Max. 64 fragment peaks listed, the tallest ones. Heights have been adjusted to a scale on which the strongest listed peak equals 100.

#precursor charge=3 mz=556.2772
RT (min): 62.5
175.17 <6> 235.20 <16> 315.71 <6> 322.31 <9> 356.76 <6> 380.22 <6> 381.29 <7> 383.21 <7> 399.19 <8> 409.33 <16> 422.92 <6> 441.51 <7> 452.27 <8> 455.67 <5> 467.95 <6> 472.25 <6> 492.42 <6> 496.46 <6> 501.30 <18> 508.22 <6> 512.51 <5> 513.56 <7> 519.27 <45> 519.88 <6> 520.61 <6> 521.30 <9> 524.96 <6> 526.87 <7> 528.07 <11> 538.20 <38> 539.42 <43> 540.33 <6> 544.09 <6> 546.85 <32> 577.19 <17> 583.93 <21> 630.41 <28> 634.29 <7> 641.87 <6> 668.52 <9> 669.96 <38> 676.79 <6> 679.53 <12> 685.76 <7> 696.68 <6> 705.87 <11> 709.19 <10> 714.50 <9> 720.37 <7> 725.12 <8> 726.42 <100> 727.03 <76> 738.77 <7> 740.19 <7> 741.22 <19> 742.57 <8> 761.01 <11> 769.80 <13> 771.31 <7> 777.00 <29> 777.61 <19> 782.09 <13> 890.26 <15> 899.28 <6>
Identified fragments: 630.41 = y6 | 777.61 = y7 +F | 583.93 = y10++ +Q(+0.98)PY | 676.79 = y11++ +W | 769.80 = y13++ +AD | 501.30 = b5 | 890.26 = b8 +Q(+0.98)PY | 577.19 = b10++ +FD | 519.27 = y9++ or b9++ | 761.01 = b14++ or y13-H2O++
Sequences that fit:
1) GAADWQ(+0.98)PYFDALLAK	0.95
PTMs: deamidation on Q6 | Calculated mass: 1665.8039 Da | Precursor mass error: +3.5 ppm | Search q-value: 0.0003 | Observed mass: 1665.810 Da | Order not fixed by the main ion series: G1-A2, A3-D4, Q6-Y8, A11-K15

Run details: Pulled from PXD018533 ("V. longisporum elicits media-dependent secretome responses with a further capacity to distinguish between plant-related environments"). Species sampled: Verticillium longisporum. Experimental condition: strain: Vl43; material: culture supernatant (exoproteome); medium: simulated xylem medium; time: 4 days in test medium after 4 days pre-culture. Enzyme used for proteolysis: trypsin. Acquisition: CID on LTQ Orbitrap Velos. The fragment scans are low resolution (about ±0.5 m/z).